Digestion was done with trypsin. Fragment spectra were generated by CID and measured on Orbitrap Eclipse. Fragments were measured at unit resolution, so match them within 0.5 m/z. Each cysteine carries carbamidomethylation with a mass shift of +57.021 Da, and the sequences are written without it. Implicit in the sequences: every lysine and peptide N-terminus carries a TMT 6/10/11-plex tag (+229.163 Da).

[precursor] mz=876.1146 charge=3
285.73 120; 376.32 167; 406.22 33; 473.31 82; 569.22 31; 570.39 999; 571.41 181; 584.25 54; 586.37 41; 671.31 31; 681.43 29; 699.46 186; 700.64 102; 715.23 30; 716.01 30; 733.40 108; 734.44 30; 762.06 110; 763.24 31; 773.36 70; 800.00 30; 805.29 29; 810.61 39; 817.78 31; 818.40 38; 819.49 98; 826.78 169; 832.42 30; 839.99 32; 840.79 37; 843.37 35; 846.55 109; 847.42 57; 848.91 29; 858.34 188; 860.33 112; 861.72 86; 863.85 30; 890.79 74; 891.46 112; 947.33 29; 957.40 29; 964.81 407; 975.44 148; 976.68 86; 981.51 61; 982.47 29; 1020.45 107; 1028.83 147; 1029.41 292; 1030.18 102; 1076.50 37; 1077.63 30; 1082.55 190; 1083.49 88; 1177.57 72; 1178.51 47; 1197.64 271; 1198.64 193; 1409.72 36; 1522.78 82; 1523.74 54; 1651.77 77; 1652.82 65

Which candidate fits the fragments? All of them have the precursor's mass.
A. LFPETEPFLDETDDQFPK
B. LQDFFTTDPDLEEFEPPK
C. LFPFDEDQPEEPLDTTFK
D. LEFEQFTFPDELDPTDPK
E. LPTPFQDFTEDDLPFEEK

Candidate B: LQDFFTTDPDLEEFEPPK. For the b and y ions, the match counts are 7 for A, 18 for B, 5 for C, 3 for D and 3 for E.

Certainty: 99%
Annotated peaks: y3^2 = 285.73; y1 = 376.32; y2 = 473.31; y3 = 570.39; y3+i = 571.41; b3 = 586.37; y4-H2O = 681.43; y4 = 699.46; y4+i = 700.64; b4 = 733.40; b4+i = 734.44; b11^2 = 762.06; y11^2 = 773.36; b12^2 = 826.78; y5 = 846.55; y5+i = 847.42; b14^2 = 964.81; y6 = 975.44; b6 = 981.51; b6+i = 982.47; b15^2 = 1029.41; b7 = 1082.55; b7+i = 1083.49; b8 = 1197.64; b8+i = 1198.64; b10 = 1409.72; b11 = 1522.78; b11+i = 1523.74; b12 = 1651.77; b12+i = 1652.82